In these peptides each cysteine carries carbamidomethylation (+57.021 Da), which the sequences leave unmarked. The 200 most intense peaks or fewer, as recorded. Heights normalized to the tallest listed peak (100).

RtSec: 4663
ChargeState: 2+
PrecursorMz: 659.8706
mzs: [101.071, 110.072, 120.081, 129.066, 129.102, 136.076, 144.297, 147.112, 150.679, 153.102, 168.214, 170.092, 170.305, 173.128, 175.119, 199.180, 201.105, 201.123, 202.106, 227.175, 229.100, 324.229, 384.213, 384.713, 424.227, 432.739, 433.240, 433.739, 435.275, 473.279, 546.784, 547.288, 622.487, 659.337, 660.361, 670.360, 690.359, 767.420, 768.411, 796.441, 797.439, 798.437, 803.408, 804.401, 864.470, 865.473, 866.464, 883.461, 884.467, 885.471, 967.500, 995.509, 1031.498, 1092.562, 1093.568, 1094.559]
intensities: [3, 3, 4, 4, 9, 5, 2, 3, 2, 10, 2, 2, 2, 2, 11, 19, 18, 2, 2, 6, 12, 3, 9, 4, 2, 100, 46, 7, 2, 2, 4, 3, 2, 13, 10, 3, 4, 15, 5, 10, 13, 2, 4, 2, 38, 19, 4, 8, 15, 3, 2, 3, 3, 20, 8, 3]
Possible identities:
- LIPMPPGYFKR (prob. 99%)
Theoretical neutral mass: 1317.7267 Da
Error: -0.1 ppm
Explained intensity: 71%
Cleavages seen: 6 of 10
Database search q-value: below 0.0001
From protein: Oligopeptide ABC transporter ATP-binding protein (BATR1942_03365, A0ABM5LUV5)
Organism: Bacillus atrophaeus
Neutral mass: 1317.727 Da
Order not fixed by the main ion series: G7-K10
Identified fragments:
432.739 y7++
433.240 y7++ iso1
864.470 y7
1092.562 y9
199.180 a2
865.473 y7 iso1
201.105 internal-PM-CO
767.420 y6
229.100 internal-PM
175.119 y1
384.213 y6++
1093.568 y9 iso1
433.739 y7++ iso2
227.175 b2
136.076 imm Y
384.713 y6++ iso1
120.081 imm F
690.359 internal-PPGYFK
546.784 y9++
324.229 b3
995.509 y8
547.288 y9++ iso1
670.360 y5
424.227 y7-NH3++
202.106 internal-PM-CO iso1

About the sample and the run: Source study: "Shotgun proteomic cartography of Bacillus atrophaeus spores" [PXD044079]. Source organism: Bacillus atrophaeus ATCC 9372. Conditions of this sample: strain: ATCC 9372; material: spores; extract: SDS-PAGE single band, trypsin digest. The sample was digested using trypsin. MS used: Q Exactive HF.